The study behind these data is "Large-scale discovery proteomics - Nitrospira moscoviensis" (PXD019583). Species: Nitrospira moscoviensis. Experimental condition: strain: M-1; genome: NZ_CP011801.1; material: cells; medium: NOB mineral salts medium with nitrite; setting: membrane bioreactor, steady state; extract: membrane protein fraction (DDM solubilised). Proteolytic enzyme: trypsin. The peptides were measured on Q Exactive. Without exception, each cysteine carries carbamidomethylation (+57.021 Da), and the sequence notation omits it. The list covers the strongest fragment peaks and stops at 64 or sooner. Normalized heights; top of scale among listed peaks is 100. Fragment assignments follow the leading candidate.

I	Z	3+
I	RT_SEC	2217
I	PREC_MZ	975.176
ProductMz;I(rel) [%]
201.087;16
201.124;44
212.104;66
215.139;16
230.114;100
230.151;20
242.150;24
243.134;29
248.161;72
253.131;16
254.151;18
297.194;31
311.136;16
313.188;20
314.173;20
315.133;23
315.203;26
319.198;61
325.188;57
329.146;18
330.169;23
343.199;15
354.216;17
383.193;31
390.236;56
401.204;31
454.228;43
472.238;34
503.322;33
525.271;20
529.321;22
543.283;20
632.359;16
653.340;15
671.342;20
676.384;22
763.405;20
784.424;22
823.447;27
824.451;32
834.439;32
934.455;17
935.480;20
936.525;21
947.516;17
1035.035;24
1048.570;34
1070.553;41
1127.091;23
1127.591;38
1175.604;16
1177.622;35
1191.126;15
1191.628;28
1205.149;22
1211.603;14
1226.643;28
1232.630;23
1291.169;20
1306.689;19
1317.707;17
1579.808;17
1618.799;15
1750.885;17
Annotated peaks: no assignments
First choice: no reliable match
Neutral mass: 2922.506 Da